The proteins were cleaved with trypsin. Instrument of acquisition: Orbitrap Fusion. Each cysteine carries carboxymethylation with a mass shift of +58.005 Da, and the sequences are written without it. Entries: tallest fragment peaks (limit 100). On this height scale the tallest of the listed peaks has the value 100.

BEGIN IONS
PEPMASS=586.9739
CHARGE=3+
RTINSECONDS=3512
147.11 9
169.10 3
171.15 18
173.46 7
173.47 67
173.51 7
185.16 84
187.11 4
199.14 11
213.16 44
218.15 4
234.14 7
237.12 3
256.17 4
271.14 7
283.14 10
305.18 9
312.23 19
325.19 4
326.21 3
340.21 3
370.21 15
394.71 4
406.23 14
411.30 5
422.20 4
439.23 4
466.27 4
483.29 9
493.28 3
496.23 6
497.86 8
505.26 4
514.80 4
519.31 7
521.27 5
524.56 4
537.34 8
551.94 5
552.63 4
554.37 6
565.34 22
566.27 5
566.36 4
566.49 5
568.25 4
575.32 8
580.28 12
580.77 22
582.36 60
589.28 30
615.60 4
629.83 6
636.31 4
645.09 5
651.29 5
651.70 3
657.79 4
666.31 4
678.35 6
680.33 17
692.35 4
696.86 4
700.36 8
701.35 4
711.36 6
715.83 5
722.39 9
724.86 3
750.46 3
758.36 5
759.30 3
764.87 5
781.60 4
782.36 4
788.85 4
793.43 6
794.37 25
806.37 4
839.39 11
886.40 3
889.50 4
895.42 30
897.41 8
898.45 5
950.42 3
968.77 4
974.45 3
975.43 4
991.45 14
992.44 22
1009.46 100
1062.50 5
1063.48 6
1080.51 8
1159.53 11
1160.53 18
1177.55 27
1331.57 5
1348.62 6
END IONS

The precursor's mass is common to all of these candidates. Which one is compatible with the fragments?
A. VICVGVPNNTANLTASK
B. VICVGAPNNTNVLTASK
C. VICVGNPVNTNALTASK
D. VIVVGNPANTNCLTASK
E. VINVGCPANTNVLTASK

The answer is D. How many b and y ions match? 6 for A, 6 for B, 6 for C, 16 for D and 7 for E.

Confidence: high, 99%
Fragment ions: y1 = 147.11; int(PA) = 169.10; int(VV-CO) = 171.15; a2 = 185.16; int(VV) = 199.14; b2 = 213.16; y2 = 234.14; int(VVG) = 256.17; int(VGN) = 271.14; int(NPA) = 283.14; y3 = 305.18; b3 = 312.23; int(VVGN) = 370.21; y4 = 406.23; b4 = 411.30; y9-H2O++ = 496.23; y5 = 519.31; a6 = 554.37; b6-NH3 = 565.34; y11-H2O++ = 580.28; y11-NH3++ = 580.77; b6 = 582.36; y11++ = 589.28; y6 = 680.33; y14-NH3++ = 715.83; y7 = 794.37; y8 = 895.42; y9-H2O = 991.45; y9-NH3 = 992.44; y9 = 1009.46; y10-NH3 = 1063.48; y11-H2O = 1159.53; y11-NH3 = 1160.53; y11 = 1177.55; y13 = 1348.62